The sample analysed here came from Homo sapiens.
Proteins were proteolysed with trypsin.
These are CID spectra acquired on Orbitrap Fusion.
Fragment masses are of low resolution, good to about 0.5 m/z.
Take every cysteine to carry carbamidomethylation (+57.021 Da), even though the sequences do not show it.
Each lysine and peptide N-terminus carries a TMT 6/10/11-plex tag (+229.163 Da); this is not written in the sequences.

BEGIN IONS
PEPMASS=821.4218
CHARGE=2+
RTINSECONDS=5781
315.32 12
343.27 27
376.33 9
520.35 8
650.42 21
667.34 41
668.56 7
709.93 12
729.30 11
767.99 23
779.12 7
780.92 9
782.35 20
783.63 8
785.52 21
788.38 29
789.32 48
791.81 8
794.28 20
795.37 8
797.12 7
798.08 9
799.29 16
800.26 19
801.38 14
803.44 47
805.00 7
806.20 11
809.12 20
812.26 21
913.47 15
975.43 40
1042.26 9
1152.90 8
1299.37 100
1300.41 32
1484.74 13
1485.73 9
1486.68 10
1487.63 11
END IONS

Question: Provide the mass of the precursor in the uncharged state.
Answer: 1640.829 Da; that is (m/z − 1.00728) times 2.

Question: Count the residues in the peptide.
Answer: Residues: 10.

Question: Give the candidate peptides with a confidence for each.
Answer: LPCEMDFSGK
Assignment confidence: 99%

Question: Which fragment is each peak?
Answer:
- 376.33: y1
- 520.35: y3
- 667.34: y4
- 782.35: y5
- 913.47: y6
- 1299.37: y9
- 343.27: b1
- 729.30: b4
- 975.43: b6
- 315.32: a1
- 650.42: y9²⁺ or y4-NH3
- 812.26: parent-H2O²⁺
- 1300.41: y9 isotope

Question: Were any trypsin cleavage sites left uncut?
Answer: None present.

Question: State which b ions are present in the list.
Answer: b1, b4 and b6.